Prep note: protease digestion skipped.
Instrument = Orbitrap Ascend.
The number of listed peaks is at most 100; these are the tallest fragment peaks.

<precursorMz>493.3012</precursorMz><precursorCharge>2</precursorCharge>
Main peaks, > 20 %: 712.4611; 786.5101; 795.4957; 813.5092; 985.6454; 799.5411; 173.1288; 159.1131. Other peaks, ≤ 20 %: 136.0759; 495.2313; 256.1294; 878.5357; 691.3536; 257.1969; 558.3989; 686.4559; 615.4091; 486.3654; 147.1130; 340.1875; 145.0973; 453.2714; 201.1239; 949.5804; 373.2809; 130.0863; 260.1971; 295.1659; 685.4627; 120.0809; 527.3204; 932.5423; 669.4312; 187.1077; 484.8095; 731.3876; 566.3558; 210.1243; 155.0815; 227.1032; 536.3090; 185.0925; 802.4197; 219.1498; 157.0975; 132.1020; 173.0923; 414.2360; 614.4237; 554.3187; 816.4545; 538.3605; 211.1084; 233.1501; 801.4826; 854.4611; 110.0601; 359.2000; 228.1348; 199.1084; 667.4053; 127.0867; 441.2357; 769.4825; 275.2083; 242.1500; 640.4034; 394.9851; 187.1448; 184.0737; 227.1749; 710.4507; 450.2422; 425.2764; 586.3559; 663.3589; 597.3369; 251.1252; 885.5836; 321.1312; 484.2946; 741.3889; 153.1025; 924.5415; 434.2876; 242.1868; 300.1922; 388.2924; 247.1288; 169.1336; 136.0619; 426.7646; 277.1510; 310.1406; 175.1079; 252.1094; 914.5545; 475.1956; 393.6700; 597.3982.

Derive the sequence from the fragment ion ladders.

Precursor m/z = 493.3012, charge = 2+, neutral mass = 984.588 Da.

Reading from the C-terminal end, the y series starts at water plus a proton (19.018):
y1 147.1130: +128.0952 = K
y2 260.1971: +113.0841 = L/I
y3 373.2809: +113.0838 = L/I
y4 486.3654: +113.0845 = L/I
y5 615.4091: +129.0437 = E
y6 712.4611: +97.0520 = P
y7 813.5092: +101.0481 = T
y8 914.5545: +101.0453 = T
What remains between the final y ion and the whole peptide (MH+)? 71.04 = A

Record: peptide ATTPELLLK, matched; mass 984.586 Da, calculated. Caveat: nothing in these steps tells L from I.

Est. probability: 99%
Labelled peaks: {"y1-NH3": 130.0863, "a2": 145.0973, "y1": 147.1130, "b2-H2O": 155.0815, "b2": 173.0923, "y2-H2O": 242.1868, "b3-H2O": 256.1294, "y2": 260.1971, "int(PEL)": 340.1875, "y3": 373.2809, "int(TPEL)": 441.2357, "int(PELL)": 453.2714, "precursor-H2O^2": 484.2946, "y4": 486.3654, "int(PELLL)": 566.3558, "y5-H2O": 597.3982, "y5": 615.4091, "y6": 712.4611, "y7-H2O": 795.4957, "y7": 813.5092, "y8": 914.5545}